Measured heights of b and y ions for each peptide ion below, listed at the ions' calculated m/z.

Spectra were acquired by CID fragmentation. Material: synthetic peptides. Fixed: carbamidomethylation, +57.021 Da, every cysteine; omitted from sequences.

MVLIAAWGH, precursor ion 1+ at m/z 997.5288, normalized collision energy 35
    344.200 5.00% (b3+)
    399.178 37.01% (y3+)
    457.284 3.00% (b4+)
    470.215 33.01% (y4+)
    528.321 11.00% (b5+)
    541.252 54.00% (y5+)
    599.359 50.00% (b6+)
    654.336 38.99% (y6+)
    767.420 50.98% (y7+)
    785.438 74.02% (b7+)
    842.459 100.00% (b8+)
    866.488 14.00% (y8+)

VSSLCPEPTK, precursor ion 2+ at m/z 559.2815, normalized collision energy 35
    187.108 8.75% (b2+)
    274.140 2.50% (b3+)
    345.213 26.25% (y3+)
    366.173 12.50% (y6++)
    387.224 8.75% (b4+)
    422.715 3.75% (y7++)
    466.231 35.01% (y8++)
    474.256 2.50% (y4+)
    509.747 17.50% (y9++)
    547.254 20.00% (b5+)
    571.309 100.00% (y5+)
    644.307 1.25% (b6+)
    731.339 89.99% (y6+)
    773.350 16.25% (b7+)
    844.423 18.75% (y7+)
    931.455 61.23% (y8+)
    971.450 7.50% (b9+)
    1018.487 15.00% (y9+)

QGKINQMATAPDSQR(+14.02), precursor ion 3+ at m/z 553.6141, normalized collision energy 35
    186.087 1.00% (b2+)
    189.135 3.00% (y1+)
    308.656 22.00% (y5++)
    314.182 2.00% (b3+)
    317.193 1.00% (y2+)
    335.188 3.00% (b6++)
    344.175 5.00% (y6++)
    394.698 7.00% (y7++)
    400.708 8.00% (b7++)
    404.225 6.00% (y3+)
    427.266 7.00% (b4+)
    430.217 5.00% (y8++)
    436.226 17.00% (b8++)
    486.750 16.00% (b9++)
    495.737 16.00% (y9++)
    519.252 7.00% (y4+)
    522.269 93.99% (b10++)
    541.309 42.99% (b5+)
    570.795 2.00% (b11++)
    616.305 100.00% (y5+)
    616.788 23.00% (y11++)
    628.309 2.00% (b12++)
    669.368 5.00% (b6+)
    671.825 4.00% (b13++)
    673.330 1.00% (y12++)
    687.342 12.00% (y6+)
    735.854 5.00% (b14++)
    737.378 12.00% (y13++)
    765.888 3.00% (y14++)
    788.390 17.00% (y7+)
    800.408 4.00% (b7+)
    859.427 5.00% (y8+)
    871.445 3.00% (b8+)
    972.493 1.00% (b9+)
    1043.530 5.00% (b10+)

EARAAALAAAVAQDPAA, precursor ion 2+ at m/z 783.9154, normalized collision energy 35
    258.145 30.00% (y3+)
    357.188 3.00% (b3+)
    373.172 23.00% (y4+)
    413.233 3.00% (b9++)
    428.225 2.00% (b4+)
    448.751 4.00% (b10++)
    498.285 8.00% (b11++)
    499.262 5.00% (b5+)
    501.230 10.00% (y5+)
    533.804 4.00% (b12++)
    570.299 7.00% (b6+)
    572.267 75.00% (y6+)
    597.833 2.00% (b13++)
    655.347 14.00% (b14++)
    671.336 35.01% (y7+)
    683.383 21.00% (b7+)
    683.875 12.00% (y15++)
    703.873 7.00% (b15++)
    719.394 2.00% (y16++)
    739.392 14.00% (b16++)
    742.373 21.00% (y8+)
    754.421 26.00% (b8+)
    813.410 15.00% (y9+)
    825.458 25.00% (b9+)
    884.447 13.00% (y10+)
    896.495 33.01% (b10+)
    995.563 100.00% (b11+)
    997.531 17.00% (y11+)
    1066.600 23.00% (b12+)
    1068.568 7.00% (y12+)
    1194.659 23.00% (b13+)
    1309.686 41.99% (b14+)

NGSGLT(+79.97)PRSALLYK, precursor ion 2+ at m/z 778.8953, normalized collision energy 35
    259.104 1.00% (b3+)
    310.176 12.00% (y2+)
    316.125 1.00% (b4+)
    423.260 7.00% (y3+)
    425.761 1.00% (y7++)
    429.209 3.00% (b5+)
    432.192 4.00% (b8++)
    474.287 9.00% (y8++)
    511.227 2.00% (b10++)
    536.344 5.00% (y4+)
    564.794 6.00% (y9++)
    567.769 5.00% (b11++)
    607.381 7.00% (y5+)
    610.223 8.00% (b6+)
    621.336 5.00% (y10++)
    624.311 3.00% (b12++)
    649.847 22.00% (y11++)
    693.363 31.01% (y12++)
    694.413 18.01% (y6+)
    705.842 6.00% (b13++)
    707.276 7.00% (b7+)
    721.874 81.98% (y13++)
    850.515 1.00% (y7+)
    863.377 5.00% (b8+)
    947.567 100.00% (y8+)
    950.409 1.00% (b9+)
    1021.446 3.00% (b10+)
    1128.581 7.00% (y9+)
    1134.530 7.00% (b11+)
    1241.665 1.00% (y10+)
    1247.614 10.00% (b12+)
    1410.678 7.00% (b13+)

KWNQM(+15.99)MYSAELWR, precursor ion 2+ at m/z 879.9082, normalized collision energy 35
    361.198 18.18% (y2+)
    474.282 45.46% (y3+)
    603.325 36.35% (y4+)
    674.362 63.62% (y5+)
    722.821 36.35% (y11++)
    761.394 81.84% (y6+)
    815.861 100.00% (y12++)
    835.359 63.62% (b6+)
    924.457 63.62% (y7+)
    998.422 18.18% (b7+)
    1055.498 63.62% (y8+)
    1156.491 9.09% (b9+)
    1202.533 45.46% (y9+)
    1285.534 27.27% (b10+)
    1330.592 27.27% (y10+)
    1398.618 18.18% (b11+)
    1444.635 45.46% (y11+)
    1584.697 9.09% (b12+)
    1630.714 18.18% (y12+)

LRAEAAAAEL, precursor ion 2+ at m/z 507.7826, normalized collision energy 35
    261.145 8.00% (y2+)
    270.192 2.00% (b2+)
    332.182 5.00% (y3+)
    342.195 3.00% (b7++)
    377.714 18.01% (b8++)
    403.219 4.00% (y4+)
    442.235 100.00% (b9++)
    451.241 2.00% (y9++)
    470.272 4.00% (b4+)
    474.256 2.00% (y5+)
    541.309 4.00% (b5+)
    545.293 2.00% (y6+)
    612.346 12.00% (b6+)
    683.383 22.00% (b7+)
    745.373 1.00% (y8+)
    754.421 35.01% (b8+)
    883.463 21.00% (b9+)

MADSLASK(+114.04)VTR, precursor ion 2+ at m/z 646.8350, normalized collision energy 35
    203.085 4.00% (b2+)
    276.167 18.01% (y2+)
    318.112 10.00% (b3+)
    352.706 2.00% (y5++)
    375.235 17.00% (y3+)
    388.225 5.00% (y6++)
    405.144 8.00% (b4+)
    444.767 4.00% (y7++)
    488.283 6.00% (y8++)
    509.255 2.00% (b9++)
    518.228 26.00% (b5+)
    545.796 35.01% (y9++)
    559.779 10.00% (b10++)
    581.315 25.00% (y10++)
    589.265 89.01% (b6+)
    617.373 25.00% (y4+)
    676.297 4.00% (b7+)
    704.405 72.02% (y5+)
    775.442 100.00% (y6+)
    888.526 17.00% (y7+)
    918.435 12.00% (b8+)
    975.558 11.00% (y8+)
    1017.503 16.00% (b9+)
    1090.585 8.00% (y9+)
    1118.551 13.00% (b10+)
    1161.622 2.00% (y10+)